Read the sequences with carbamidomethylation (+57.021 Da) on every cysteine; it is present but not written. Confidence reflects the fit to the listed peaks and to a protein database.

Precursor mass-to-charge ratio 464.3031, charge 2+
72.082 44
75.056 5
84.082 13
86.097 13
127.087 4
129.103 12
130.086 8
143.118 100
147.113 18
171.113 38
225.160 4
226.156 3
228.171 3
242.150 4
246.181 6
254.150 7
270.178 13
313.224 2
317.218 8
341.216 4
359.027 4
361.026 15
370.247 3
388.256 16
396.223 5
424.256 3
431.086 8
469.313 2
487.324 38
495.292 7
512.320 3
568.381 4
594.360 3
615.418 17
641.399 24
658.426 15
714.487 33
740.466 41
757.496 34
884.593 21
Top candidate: GIVK[Carbamyl]VAAVK [0.90]
Calculated mass: 926.5913 Da
Error: +0.4 ppm
Share of listed intensity explained: 74%
Source protein: Chaperonin GroEL (groEL, P30718)
Location: 269-277
Order not shown by the fragments: G1-I2
Marked peaks: Imm-V (72.082), Imm-K-NH3 (84.082), Imm-L/I (86.097), y1-H2O (129.103), y1-NH3 (130.086), a2 (143.118), y1 (147.113), b2 (171.113), y2-H2O (228.171), VAA internal (242.150), y2 (246.181), y3 (317.218), VAAV internal (341.216), y4-H2O (370.247), y4 (388.256), b4-NH3 (424.256), y5 (487.324), b6-NH3 (594.360), y6-NH3 (641.399), y6 (658.426), y7-NH3 (740.466), y7 (757.496)

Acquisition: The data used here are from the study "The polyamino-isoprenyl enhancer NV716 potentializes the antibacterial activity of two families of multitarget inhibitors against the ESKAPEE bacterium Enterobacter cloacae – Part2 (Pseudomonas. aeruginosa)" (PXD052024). The sample under study is from Pseudomonas aeruginosa BWHPSA046. Conditions of this sample: strain: PAO1; material: total cell lysate; extract: streptavidin enrichment of desthiobiotin-clicked proteins. The proteins underwent trypsin digestion. Source instrument: Q Exactive Plus. Charge deconvolution was applied to those fragments whose charge was readable.